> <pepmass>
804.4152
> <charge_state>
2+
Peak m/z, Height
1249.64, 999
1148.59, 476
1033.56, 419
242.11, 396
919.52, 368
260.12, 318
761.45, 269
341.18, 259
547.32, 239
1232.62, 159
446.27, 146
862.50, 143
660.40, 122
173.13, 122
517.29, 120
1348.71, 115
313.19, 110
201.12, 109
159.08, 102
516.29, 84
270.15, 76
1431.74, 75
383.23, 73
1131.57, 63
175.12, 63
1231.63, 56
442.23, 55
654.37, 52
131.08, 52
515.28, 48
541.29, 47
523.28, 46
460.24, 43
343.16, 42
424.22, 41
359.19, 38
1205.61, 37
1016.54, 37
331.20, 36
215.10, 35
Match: SATVTDNGTTLTGTIR
Est. probability: 0.99
Lower-ranked matches: nothing close
Mods: none
Chemical formula: C65H114N20O27
Intensity explained: 89%
Backbone bonds with an ion: 12 of 15
Source protein: Putative prepilin peptidase (NCAV_1343, A0A2K5ASB4)
Species: Candidatus Nitrosocaldus
Annotation: y1 +R 175.12 | y4 +GTI 446.27 | y5 +T 547.32 | y6 +L 660.40 | y7 +T 761.45 | y8 +T 862.50 | y9 +G 919.52 | y10 +N 1033.56 | y10^2 517.29 | y11 +D 1148.59 | y12 +T 1249.64 | y13 +V 1348.71 | b2 +SA 159.08 | b3 +T 260.12 | b4 +V 359.19 | b5 +T 460.24 | y10-17 1016.54 | y11-17 1131.57 | y12-18 1231.63 | y12-17 1232.62 | y14-18 1431.74 | b3-18 242.11 | b4-18 341.18 | b5-18 442.23 | a2 131.08 | a4 331.20 | int TV-28 173.13 | int TV 201.12

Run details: Sample organism: Candidatus Nitrosocaldus cavascurensis. Sample conditions: material: cell membrane fraction; medium: freshwater medium with 1 mM ammonium chloride and 1 mM pyruvate; setting: bioreactor batch culture at 68 °C, pH 7.0; extract: n-dodecyl-beta-D-maltoside solubilized membrane proteins, blue-native PAGE gel bands. Enzymatic digestion was performed using trypsin. MS instrument: Q Exactive HF. Multiply charged fragments may be listed at their singly charged m/z, since the data were charge-deconvoluted.